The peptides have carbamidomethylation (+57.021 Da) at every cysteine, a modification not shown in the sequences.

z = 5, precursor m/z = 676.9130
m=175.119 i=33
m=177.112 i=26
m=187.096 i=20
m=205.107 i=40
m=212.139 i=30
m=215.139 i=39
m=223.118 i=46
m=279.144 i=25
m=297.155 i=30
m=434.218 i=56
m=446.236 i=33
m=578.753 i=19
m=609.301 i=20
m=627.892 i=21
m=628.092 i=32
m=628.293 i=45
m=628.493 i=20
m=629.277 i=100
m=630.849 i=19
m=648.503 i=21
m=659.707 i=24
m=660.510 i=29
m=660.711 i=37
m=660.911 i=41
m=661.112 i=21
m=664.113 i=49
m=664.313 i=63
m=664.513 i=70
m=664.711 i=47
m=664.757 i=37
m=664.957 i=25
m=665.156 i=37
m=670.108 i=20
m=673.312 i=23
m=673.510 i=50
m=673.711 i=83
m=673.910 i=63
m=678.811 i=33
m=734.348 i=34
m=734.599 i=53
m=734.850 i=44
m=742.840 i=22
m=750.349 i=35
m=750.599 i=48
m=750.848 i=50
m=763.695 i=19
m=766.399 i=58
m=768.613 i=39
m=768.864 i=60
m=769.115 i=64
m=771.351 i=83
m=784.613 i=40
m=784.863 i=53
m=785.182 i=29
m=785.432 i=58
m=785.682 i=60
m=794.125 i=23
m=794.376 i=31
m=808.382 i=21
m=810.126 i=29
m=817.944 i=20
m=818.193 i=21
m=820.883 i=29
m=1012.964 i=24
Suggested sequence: SGTHNM[Oxidation]YREYRDLTVGGAVTQCYRDMGAR 90%
Calculated mass: 3379.5245 Da
Bonds covered: 10 of 28
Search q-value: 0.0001
Residues the ladder does not order: S1-T3, H4-E9, Y10-T14, G17-A18, Q21-D25, M26-A28
Fragment matches:
mz,ion
175.119,y1
434.218,y4
578.753,y9²⁺
627.892,y26⁵⁺
628.092,y26⁵⁺ isotope
628.293,y26⁵⁺ 2nd isotope
628.493,y26⁵⁺ 3rd isotope
629.277,y10²⁺
664.113,parent-CH4SO⁵⁺
664.313,parent-CH4SO⁵⁺ isotope
664.513,parent-CH4SO⁵⁺ 2nd isotope
664.711,parent-CH4SO⁵⁺ 3rd isotope
673.312,parent-H2O⁵⁺
673.510,parent-NH3⁵⁺
673.711,parent-NH3⁵⁺ isotope
673.910,parent-NH3⁵⁺ 2nd isotope
678.811,y11²⁺
742.840,y13²⁺
763.695,y20³⁺
771.351,y14²⁺
820.883,y15²⁺
1012.964,b18²⁺

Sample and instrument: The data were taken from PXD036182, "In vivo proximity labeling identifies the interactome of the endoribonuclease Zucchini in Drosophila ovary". This one is from Drosophila melanogaster. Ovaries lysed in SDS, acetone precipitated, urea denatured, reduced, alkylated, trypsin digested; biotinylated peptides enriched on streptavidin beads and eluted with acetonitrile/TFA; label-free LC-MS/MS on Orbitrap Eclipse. Recorded for this sample: material: ovary; genotype: transgenic Zucchini-TurboID; treatment: bait: Zucchini-TurboID; extract: streptavidin-enriched biotinylated peptides. Peptides were generated by digestion with trypsin. The measurements used Orbitrap Eclipse as the mass spectrometer and HCD for fragmentation.